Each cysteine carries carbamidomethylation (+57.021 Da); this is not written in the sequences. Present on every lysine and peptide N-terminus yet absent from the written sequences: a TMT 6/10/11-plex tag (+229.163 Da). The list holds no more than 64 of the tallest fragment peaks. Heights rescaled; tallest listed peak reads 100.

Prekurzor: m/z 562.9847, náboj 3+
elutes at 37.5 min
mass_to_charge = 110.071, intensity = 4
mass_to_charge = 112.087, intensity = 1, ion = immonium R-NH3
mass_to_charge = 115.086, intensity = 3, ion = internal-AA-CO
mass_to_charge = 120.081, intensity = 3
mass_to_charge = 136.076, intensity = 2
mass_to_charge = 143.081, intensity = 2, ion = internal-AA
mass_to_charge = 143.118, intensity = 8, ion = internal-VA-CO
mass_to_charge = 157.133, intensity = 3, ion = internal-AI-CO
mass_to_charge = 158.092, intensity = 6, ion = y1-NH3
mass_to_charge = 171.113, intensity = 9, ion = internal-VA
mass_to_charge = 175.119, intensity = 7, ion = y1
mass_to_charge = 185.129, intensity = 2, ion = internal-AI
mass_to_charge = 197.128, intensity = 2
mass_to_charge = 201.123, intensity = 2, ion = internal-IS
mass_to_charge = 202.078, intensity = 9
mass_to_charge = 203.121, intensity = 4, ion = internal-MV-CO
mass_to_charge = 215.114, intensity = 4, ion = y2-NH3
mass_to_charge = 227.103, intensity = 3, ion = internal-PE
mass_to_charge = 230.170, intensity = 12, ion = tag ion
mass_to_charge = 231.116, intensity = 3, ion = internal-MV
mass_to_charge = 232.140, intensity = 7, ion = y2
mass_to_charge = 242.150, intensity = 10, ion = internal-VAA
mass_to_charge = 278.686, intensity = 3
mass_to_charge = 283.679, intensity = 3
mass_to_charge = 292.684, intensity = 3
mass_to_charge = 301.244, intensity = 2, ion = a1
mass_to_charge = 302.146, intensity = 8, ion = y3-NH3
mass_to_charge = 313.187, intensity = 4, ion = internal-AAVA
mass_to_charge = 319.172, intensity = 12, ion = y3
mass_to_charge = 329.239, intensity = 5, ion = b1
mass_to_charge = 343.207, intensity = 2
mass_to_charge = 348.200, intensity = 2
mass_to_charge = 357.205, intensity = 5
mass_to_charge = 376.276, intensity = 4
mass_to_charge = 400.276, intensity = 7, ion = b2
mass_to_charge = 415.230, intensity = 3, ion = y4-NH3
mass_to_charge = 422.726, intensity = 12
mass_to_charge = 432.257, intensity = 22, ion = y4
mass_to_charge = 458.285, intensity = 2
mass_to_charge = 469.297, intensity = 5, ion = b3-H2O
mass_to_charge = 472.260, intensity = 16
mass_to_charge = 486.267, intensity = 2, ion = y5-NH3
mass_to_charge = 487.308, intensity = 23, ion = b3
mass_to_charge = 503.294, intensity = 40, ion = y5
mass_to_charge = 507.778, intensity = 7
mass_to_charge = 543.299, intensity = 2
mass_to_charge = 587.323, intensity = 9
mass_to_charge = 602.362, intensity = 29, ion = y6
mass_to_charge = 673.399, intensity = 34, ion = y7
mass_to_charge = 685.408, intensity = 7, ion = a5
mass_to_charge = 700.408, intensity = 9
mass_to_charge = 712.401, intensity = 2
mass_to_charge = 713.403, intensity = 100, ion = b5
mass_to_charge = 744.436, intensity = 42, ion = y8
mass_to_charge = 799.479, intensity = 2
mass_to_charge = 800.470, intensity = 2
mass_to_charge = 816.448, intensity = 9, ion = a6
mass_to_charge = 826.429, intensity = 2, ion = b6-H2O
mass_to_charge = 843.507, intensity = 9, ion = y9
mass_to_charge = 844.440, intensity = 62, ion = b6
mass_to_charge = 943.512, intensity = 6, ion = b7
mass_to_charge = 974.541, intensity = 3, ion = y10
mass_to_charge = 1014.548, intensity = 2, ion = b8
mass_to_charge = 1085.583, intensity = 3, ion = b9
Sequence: VASPEMVAAVAISGR [0.99]
Modifications: only the fixed ones
Chemical formula: C70[13C]4H128N19[15N]O22S
Theoretical neutral mass: 1685.9337 Da
Share of listed intensity explained: 84%
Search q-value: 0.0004
Residues the ladder does not order: P4-E5

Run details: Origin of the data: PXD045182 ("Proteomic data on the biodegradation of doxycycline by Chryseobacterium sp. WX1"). The sample was prepared from Chryseobacterium sp. P567. The sample: strain: WX1; material: cells; time: 24 h; medium: doxycycline degradation medium. Digestion of the proteins employed trypsin. For these measurements the instrument was Orbitrap Exploris 480 and fragmentation was done by HCD.